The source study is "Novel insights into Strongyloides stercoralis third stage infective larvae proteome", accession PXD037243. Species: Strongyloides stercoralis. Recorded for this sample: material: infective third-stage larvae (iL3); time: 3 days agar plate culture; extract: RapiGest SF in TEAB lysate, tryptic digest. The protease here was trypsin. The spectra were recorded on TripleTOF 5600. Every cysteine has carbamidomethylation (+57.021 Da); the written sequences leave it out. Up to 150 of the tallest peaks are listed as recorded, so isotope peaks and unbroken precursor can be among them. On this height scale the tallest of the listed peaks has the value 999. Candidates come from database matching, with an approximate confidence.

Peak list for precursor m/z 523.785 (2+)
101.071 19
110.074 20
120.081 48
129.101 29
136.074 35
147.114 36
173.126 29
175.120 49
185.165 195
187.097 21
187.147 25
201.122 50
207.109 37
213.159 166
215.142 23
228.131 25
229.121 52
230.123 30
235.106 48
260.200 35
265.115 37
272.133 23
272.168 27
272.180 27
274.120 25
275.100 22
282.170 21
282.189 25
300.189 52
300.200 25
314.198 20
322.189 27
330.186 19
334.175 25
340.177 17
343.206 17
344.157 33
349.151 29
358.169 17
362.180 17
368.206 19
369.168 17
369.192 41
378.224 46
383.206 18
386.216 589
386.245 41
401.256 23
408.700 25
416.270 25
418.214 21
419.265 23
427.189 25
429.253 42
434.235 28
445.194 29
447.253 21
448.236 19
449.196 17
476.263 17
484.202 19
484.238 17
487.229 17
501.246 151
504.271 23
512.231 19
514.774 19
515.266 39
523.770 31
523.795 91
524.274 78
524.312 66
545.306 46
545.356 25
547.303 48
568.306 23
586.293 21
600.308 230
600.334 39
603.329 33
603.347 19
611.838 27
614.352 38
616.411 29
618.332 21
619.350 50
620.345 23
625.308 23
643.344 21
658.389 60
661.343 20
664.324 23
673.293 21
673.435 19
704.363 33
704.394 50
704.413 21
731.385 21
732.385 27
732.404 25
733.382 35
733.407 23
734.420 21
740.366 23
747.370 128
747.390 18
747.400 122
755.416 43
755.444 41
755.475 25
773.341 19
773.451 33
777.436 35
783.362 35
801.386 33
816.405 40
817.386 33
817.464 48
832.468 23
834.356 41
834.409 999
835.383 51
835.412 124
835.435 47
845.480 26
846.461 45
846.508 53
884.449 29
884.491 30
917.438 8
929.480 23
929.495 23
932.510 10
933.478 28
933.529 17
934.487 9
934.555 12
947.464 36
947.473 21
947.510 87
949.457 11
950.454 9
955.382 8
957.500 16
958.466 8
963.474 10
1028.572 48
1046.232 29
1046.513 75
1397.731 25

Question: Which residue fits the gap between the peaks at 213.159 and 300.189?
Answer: The gap comes to 87.030. The residue that fits is serine (S), residue mass 87.032.

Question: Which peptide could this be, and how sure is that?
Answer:
  VLSFVDPNR [0.99]

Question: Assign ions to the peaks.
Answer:
m/z 175.120: y1+
m/z 386.216: y3+
m/z 501.246: y4+
m/z 600.308: y5+
m/z 747.370: y6+
m/z 834.409: y7+
m/z 947.510: y8+
m/z 213.159: b2+
m/z 300.189: b3+
m/z 447.253: b4+
m/z 661.343: b6+
m/z 272.133: y2-NH3+
m/z 368.206: y3-H2O+
m/z 369.192: y3-NH3+
m/z 816.405: y7-H2O+
m/z 817.386: y7-NH3+
m/z 408.700: y7-H2O++
m/z 929.480: y8-H2O+
m/z 429.253: b4-H2O+
m/z 643.344: b6-H2O+
m/z 185.165: a2+
m/z 419.265: a4+
m/z 514.774: precursor-H2O++
m/z 515.266: precursor-NH3++
m/z 201.122: LS internal
m/z 235.106: SF internal
m/z 334.175: SFV internal
m/z 120.081: immonium F
m/z 835.412: y7+ iso1

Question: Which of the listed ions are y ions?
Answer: y1, y3, y4, y5, y6, y7 and y8.

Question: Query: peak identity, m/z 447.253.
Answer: m/z 447.253 is due to b4+, that is, the first 4 residues (VLSF), charge 1+.

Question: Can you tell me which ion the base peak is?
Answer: The ion y7+ gives the peak at m/z 834.409; it corresponds to the last 7 residues (SFVDPNR), charge 1+.

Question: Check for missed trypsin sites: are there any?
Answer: Zero missed sites.